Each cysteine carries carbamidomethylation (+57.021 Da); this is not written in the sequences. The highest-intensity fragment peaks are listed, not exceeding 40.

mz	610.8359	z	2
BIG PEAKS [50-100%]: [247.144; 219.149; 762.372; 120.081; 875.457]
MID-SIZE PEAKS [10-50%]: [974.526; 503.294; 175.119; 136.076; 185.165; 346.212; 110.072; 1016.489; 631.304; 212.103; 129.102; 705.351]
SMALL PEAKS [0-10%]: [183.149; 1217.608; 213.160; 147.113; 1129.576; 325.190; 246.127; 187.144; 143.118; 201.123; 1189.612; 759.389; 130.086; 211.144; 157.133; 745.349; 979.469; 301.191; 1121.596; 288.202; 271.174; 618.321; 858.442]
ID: VFVLGSDNTIR
Est. probability: 0.99
Modified residues: none | Monoisotopic mass: 1219.6561 Da | Precursor mass error: +1.0 ppm | Cleavages seen: 9 of 10 | Order taken from the database: N8-T9
Peak labels:
- 175.119: y1
- 288.202: y2
- 503.294: y4
- 618.321: y5
- 705.351: y6
- 762.372: y7
- 875.457: y8
- 974.526: y9
- 1121.596: y10
- 247.144: b2
- 346.212: b3
- 271.174: y2-NH3
- 745.349: y7-NH3
- 219.149: a2
- 185.165: int(VL-CO)
- 213.160: int(VL)
- 120.081: imm F

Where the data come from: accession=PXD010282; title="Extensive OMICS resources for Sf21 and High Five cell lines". The study's record names Spodoptera frugiperda and Trichoplusia ni. Sample details: strain: Sf21; material: cells; extract: tryptic peptides, high pH reversed-phase prefractionated; method: MaxQuant Andromeda peak list, HCD FTMS. Protease used: trypsin. These are deconvoluted peaks, so an ion of higher charge, the precursor included, can appear at its 1+ m/z.